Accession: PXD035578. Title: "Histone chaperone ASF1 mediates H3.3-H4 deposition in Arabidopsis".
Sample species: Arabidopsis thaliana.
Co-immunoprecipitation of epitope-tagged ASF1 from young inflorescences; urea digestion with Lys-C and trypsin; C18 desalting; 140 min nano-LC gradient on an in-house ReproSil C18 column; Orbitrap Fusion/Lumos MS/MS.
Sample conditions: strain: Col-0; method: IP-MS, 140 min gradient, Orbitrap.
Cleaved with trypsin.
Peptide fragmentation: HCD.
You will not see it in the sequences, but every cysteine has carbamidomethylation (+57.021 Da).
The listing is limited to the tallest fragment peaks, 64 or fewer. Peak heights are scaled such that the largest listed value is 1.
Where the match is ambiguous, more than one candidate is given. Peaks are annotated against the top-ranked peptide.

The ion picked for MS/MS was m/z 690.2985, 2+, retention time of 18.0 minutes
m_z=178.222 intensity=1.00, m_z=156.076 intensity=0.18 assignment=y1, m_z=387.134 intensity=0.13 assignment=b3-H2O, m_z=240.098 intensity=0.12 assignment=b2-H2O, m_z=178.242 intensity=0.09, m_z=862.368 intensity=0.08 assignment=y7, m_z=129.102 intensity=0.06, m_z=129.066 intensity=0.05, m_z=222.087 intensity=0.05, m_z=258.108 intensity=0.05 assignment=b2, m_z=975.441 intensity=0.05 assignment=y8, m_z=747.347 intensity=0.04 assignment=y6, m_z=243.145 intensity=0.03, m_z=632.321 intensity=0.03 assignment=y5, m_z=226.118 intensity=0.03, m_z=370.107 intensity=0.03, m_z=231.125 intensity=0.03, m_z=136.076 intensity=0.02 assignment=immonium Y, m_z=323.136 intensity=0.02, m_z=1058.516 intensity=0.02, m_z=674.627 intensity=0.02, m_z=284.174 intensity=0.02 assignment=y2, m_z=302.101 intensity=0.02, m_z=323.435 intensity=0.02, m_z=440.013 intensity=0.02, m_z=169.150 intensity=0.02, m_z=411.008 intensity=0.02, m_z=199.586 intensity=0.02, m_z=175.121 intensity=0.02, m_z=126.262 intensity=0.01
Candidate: EQM[+15.9949]LDDAYNKH, 99%
Modified residues: oxidation on M3; Molecular formula: C57H86N16O22S; Monoisotopic mass: 1378.5823 Da; Intensity explained: 31%; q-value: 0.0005